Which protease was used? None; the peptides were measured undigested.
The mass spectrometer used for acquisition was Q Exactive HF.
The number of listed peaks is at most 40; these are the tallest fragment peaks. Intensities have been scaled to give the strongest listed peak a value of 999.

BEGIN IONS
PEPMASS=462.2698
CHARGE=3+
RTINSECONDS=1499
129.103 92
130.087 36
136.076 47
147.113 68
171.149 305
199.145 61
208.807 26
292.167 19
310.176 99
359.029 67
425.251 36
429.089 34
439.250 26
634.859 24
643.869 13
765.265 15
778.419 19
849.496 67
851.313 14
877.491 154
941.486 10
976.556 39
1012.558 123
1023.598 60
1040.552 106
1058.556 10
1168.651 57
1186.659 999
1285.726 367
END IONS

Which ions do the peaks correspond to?
y1 +K	147.113
y2 +Y	310.176
y9	1023.598
y10 +Y	1186.659
y11 +V	1285.726
b2 +VV	199.145
b9	976.556
y1-H2O	129.103
y1-NH3	130.087
y2-H2O	292.167
y10-H2O	1168.651
y11-NH3++	634.859
a2	171.149
immonium Y	136.076

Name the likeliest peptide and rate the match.
VVYARSKTAVYK
Certainty: 99%